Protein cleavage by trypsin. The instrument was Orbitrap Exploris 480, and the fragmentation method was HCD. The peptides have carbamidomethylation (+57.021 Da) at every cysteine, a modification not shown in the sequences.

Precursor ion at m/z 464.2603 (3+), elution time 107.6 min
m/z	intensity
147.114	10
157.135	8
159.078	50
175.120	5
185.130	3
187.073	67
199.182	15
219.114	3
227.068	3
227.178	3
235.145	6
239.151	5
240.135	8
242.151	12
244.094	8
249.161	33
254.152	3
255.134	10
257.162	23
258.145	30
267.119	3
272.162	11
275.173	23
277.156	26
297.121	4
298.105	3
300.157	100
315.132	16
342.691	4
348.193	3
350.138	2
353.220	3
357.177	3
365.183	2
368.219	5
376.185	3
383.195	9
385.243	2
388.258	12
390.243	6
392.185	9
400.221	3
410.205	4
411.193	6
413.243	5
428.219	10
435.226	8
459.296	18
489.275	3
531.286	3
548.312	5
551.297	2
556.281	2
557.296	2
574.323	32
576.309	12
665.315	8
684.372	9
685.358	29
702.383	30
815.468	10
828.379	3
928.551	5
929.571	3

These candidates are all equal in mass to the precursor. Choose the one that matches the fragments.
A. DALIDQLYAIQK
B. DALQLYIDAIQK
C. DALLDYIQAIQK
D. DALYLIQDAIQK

The answer is D.

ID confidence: almost certain, 99%
Labelled peaks: y1 = 147.114, int AL-CO = 157.135, a2 = 159.078, int AL = 185.130, b2 = 187.073, int LI-CO = 199.182, int LI = 227.178, int IQ = 242.151, int QD = 244.094, int LY-CO = 249.161, y2-H2O = 257.162, y2-NH3 = 258.145, a3 = 272.162, y2 = 275.173, int LY = 277.156, b3 = 300.157, int QDA = 315.132, y6-H2O^2+ = 342.691, int ALY = 348.193, int IQD = 357.177, y3 = 388.258, int LYL = 390.243, int IQDA = 428.219, y4 = 459.296, a5 = 548.312, y5-NH3 = 557.296, y5 = 574.323, b5 = 576.309, y6-H2O = 684.372, y6-NH3 = 685.358, y6 = 702.383, y7 = 815.468, y8 = 928.551